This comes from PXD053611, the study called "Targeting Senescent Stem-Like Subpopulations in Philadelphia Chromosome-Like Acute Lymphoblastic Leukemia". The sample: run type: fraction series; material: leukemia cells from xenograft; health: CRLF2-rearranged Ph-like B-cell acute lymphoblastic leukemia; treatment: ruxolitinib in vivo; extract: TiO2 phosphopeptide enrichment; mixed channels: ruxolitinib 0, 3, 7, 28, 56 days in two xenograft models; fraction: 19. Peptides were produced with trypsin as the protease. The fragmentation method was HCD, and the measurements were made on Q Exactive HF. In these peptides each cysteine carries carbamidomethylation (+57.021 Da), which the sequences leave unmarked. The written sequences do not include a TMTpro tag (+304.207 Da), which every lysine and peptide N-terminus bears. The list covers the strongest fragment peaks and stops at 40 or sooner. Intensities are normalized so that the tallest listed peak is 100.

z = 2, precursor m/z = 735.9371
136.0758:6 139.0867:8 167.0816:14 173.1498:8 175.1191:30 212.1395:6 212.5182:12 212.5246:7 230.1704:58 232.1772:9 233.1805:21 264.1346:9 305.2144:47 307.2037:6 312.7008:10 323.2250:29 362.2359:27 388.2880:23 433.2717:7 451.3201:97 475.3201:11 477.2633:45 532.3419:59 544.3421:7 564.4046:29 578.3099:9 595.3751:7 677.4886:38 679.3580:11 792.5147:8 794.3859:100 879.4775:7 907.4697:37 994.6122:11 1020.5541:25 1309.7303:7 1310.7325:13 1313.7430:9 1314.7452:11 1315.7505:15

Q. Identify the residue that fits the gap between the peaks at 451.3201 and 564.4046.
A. The two peaks differ by 113.0845; this matches leucine or isoleucine (L/I), residue mass 113.0841.

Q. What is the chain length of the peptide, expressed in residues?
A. The peptide is 8 residues long.

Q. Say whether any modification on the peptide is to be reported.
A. No modification to report.

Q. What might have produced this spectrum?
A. GDTTDLLK (prob. 0.99)

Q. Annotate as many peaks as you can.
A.
mz,ion
305.2144,whole tag
362.2359,b1
451.3201,y1
477.2633,b2
564.4046,y2
578.3099,b3
677.4886,y3
679.3580,b4
792.5147,y4
794.3859,b5
879.4775,a6
907.4697,b6
994.6122,y6
1020.5541,b7

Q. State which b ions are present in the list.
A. b1, b2, b3, b4, b5, b6 and b7.

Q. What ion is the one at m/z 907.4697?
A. m/z 907.4697 is due to b6, that is, the first 6 residues (GDTTDL), charge 1+.

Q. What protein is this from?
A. Centromere/kinetochore protein zw10 homolog (Zw10, O54692), residues 383 to 390.

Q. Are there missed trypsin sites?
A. Missed sites: 0.